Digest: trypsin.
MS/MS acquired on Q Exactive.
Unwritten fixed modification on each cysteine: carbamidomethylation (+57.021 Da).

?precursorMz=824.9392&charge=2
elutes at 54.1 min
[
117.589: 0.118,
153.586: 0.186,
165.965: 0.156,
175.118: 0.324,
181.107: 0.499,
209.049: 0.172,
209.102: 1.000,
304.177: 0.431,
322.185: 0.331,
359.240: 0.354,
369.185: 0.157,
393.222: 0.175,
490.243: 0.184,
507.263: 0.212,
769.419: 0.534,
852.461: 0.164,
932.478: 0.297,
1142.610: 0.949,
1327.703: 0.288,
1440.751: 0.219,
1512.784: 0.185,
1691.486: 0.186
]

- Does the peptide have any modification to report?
  Modifications to report: none.

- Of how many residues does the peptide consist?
  15 amino acid residues.

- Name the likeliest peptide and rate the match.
  HALANPLYPTPDLAR
Confidence: 99%

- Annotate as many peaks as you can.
  y1 = 175.118, a2 = 181.107, b2 = 209.102, b3-H2O = 304.177, b3 = 322.185, y3 = 359.240, b4 = 393.222, b5-NH3 = 490.243, b5 = 507.263, y7 = 769.419, y8 = 932.478, y10 = 1142.610, y12 = 1327.703

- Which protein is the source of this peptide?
  Putative Type IV pilus biogenesis/stability protein PilW (NITMOv2_3688, A0A0K2GGJ3), residues 138 to 152.

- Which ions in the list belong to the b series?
  b2, b3, b4 and b5.

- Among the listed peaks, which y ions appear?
  y1, y3, y7, y8, y10 and y12.